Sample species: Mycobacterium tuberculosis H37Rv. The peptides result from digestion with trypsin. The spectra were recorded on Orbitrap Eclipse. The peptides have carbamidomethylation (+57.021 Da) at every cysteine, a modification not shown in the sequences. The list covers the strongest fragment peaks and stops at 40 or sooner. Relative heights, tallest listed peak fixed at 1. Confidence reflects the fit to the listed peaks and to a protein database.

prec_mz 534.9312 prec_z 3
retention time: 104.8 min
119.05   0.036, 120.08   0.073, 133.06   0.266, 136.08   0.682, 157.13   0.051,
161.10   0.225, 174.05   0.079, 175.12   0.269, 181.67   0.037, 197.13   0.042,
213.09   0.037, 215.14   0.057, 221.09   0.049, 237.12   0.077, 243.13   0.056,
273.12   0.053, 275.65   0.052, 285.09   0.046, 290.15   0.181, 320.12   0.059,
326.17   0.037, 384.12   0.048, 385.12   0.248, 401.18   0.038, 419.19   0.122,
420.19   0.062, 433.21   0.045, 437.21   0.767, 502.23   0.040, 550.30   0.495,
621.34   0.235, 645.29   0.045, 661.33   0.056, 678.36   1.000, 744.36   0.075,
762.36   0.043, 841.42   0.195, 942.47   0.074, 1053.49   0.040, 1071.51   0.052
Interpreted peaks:
  678.36 y6
  437.21 y3
  136.08 immonium Y
  550.30 y4
  175.12 y1
  621.34 y5
  841.42 y7
  290.15 b2
  419.19 b3
  744.36 b6-H2O
  942.47 y8
  120.08 immonium F
  420.19 y3-NH3
  320.12 int(W[+3.9949]E)
  215.14 int(EL-CO)
  243.13 int(EL)
  661.33 b5
  273.12 y2-NH3
  275.65 y4^2
  1071.51 y9
  221.09 int(YG)
  433.21 int(W[+3.9949]EL)
  762.36 b6
  1053.49 b9
  401.18 b3-H2O
Peptide: VW[+3.9949]ELETYGALFDR
Confidence in the match: high, 85%
Modified residues: oxidation to kynurenine on W2
Formula: C74H107N17O23
Monoisotopic mass: 1601.7726 Da
Bonds covered: 10 of 12
From protein: Probable succinate dehydrogenase [iron-sulfur subunit] (Succinic dehydrogenase) (Rv0248c, O53670)
Taxon: Mycobacterium tuberculosis
Order taken from the database: V1-W2, F11-D12